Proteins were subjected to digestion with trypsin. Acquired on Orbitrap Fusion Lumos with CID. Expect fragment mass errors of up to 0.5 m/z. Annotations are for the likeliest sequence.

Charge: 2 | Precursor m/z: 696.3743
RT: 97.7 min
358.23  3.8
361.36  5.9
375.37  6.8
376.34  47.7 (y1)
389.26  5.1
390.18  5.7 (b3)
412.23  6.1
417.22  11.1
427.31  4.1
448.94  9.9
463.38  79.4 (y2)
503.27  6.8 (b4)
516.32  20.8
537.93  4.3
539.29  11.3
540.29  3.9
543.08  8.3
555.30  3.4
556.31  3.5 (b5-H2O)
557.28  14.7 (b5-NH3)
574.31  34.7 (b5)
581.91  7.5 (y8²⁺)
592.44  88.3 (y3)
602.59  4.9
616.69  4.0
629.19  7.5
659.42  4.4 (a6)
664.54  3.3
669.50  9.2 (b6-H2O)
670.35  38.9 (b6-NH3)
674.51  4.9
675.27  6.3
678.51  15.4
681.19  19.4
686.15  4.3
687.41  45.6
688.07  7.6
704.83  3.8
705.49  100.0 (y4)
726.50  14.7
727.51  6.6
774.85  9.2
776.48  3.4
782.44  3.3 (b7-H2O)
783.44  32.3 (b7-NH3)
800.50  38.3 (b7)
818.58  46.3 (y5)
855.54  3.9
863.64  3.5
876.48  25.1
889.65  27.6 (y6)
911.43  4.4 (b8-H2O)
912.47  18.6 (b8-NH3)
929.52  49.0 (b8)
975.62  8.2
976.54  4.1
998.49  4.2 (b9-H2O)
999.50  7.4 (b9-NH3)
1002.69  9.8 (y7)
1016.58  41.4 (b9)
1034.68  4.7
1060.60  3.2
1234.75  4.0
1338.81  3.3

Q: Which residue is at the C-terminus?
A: Lysine, K.

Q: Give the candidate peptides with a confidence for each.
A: {"DNC[+57.0215]LAILESK[+229.1629]": "99%"}

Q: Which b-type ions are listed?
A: b3, b4, b5, b7, b8 and b9.

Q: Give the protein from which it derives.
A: Small kinetochore-associated protein (KNSTRN, Q9Y448), residues 215 to 224.